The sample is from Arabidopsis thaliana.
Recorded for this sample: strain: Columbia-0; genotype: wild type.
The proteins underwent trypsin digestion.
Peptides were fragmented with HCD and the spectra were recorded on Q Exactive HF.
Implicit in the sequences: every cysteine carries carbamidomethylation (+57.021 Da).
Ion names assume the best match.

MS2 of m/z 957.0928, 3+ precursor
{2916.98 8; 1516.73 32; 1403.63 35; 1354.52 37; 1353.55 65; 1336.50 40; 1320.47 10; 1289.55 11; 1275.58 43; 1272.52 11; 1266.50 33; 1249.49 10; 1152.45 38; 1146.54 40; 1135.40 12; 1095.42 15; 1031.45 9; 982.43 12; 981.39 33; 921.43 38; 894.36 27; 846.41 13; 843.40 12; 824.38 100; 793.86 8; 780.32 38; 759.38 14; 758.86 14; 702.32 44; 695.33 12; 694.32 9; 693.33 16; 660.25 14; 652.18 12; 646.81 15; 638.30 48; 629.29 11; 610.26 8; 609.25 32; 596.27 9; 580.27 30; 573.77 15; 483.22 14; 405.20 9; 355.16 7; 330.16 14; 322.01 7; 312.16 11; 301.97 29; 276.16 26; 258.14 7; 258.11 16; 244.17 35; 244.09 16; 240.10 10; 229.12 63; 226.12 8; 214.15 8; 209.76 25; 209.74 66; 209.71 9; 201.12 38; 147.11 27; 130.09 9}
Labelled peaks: 147.11: y1; 276.16: y2; 405.20: y3; 609.25: y5; 780.32: y7; 894.36: y8; 981.39: y9; 1095.42: y10; 1152.45: y11; 1266.50: y12; 1353.55: y13; 229.12: b2; 330.16: b3; 695.33: b6; 824.38: b7; 921.43: b8; 1146.54: b10; 573.77: b10²⁺; 1275.58: b11; 638.30: b11²⁺; 1403.63: b12; 702.32: b12²⁺; 1516.73: b13; 758.86: b13²⁺; 130.09: y1-NH3; 258.14: y2-H2O; 1249.49: y12-NH3; 1336.50: y13-NH3; 312.16: b3-H2O; 629.29: b11-H2O²⁺; 693.33: b12-H2O²⁺; 793.86: b14-NH3²⁺; 201.12: a2; 226.12: int(PQ); 240.10: int(QE-H2O); 258.11: int(QE); 355.16: int(PQE); 483.22: int(PQEQ); 580.27: int(PPQEQ)
Peptide: VETLDHEPPQEQISNGNSNGNGM(ox)EEK
P(correct): 99%
PTMs: oxidation on M23; Molecular formula: C115H181N35O49S; Mass error: +3.4 ppm; Bonds covered: 19 of 25; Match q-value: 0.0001; Observed mass: 2868.257 Da